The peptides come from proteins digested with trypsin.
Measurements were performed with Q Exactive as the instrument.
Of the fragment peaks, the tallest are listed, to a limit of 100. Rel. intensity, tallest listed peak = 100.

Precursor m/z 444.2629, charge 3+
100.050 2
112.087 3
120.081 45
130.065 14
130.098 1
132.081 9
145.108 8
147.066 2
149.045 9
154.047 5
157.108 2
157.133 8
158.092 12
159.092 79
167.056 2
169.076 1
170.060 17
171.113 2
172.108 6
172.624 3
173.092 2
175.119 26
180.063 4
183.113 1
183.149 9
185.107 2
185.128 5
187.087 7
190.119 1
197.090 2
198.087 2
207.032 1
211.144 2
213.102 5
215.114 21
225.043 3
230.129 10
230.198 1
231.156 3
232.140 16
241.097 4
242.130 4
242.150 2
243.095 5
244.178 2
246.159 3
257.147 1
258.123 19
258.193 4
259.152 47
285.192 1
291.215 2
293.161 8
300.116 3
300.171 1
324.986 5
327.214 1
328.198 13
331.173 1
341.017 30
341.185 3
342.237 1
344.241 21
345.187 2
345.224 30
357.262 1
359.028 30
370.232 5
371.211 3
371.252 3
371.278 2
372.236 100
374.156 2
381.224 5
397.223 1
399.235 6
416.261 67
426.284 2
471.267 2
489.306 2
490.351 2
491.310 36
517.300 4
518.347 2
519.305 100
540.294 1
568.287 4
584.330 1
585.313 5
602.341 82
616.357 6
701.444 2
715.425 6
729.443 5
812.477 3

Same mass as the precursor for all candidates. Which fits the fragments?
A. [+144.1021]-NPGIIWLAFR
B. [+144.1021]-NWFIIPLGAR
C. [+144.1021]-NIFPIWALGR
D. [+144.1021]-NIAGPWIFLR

Best fit: C

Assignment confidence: near certain
Peak labels: 112.087 = R-NH3 immonium, 120.081 = F immonium, 145.108 = whole tag, 157.108 = y1-H2O, 157.133 = internal AL-CO, 158.092 = y1-NH3, 159.092 = W immonium, 171.113 = internal LG, 175.119 = y1, 183.149 = internal PI-CO, 185.128 = internal AL, 211.144 = internal PI, 215.114 = y2-NH3, 230.129 = internal WA-CO, 231.156 = a1, 232.140 = y2, 242.150 = internal ALG, 258.123 = internal WA, 259.152 = b1, 293.161 = y5-NH3 2+, 300.171 = internal IW, 327.214 = y3-H2O, 328.198 = y3-NH3, 344.241 = a2, 345.224 = y3, 372.236 = b2, 397.223 = internal PIW, 399.235 = y4-NH3, 416.261 = y4, 491.310 = a3, 519.305 = b3, 585.313 = y5-NH3, 602.341 = y5, 616.357 = b4, 701.444 = a5, 715.425 = y6, 729.443 = b5, 812.477 = y7